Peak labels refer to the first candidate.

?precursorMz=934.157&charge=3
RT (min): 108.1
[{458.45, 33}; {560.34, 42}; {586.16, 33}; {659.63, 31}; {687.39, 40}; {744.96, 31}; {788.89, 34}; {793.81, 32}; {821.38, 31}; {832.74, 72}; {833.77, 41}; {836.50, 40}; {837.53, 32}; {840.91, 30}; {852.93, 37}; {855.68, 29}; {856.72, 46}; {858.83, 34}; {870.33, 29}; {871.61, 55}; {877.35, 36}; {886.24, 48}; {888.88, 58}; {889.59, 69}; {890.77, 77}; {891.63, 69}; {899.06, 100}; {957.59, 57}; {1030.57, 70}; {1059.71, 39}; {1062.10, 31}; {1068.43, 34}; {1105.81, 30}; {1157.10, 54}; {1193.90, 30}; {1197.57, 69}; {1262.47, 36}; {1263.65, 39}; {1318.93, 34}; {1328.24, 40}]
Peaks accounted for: 832.74 [y8], 833.77 [y8 isotope], 871.61 [b17++], 886.24 [y18++], 889.59 [y9], 890.77 [y27+++], 1030.57 [b10], 1059.71 [y11], 1105.81 [b23++], 1262.47 [b26++]
Interpretation: MVIGNSK[Carbamyl]AGEPVTADDLGLGGALTVLMK
Match confidence: 25%
Alternative assignments: [Carbamyl]-MVIGNSKAGEPVTADDLGLGGALTVLMK 10%
Positional isomers that this scan does not fully resolve.
Precursor neutral mass: 2799.449 Da

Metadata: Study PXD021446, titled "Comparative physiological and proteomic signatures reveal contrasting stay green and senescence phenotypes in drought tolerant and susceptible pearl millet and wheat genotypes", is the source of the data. Species listed for the study: Triticum aestivum and [Pennisetum] glaucum subsp. monodii. Comparative physiological and proteomic study of drought stress responses in drought-tolerant and susceptible genotypes of pearl millet (843-22B, ICTP8203) and wheat (White Fife, TRI 5630). Roots, leaves and seeds were collected from well-watered control and drought-stressed plants with four biological replicates per condition to define stay-green and senescence proteome signatures. Peptides were produced with trypsin as the protease. Measured on LTQ Orbitrap Elite (CID). Fragment masses are of low resolution, good to about 0.5 m/z.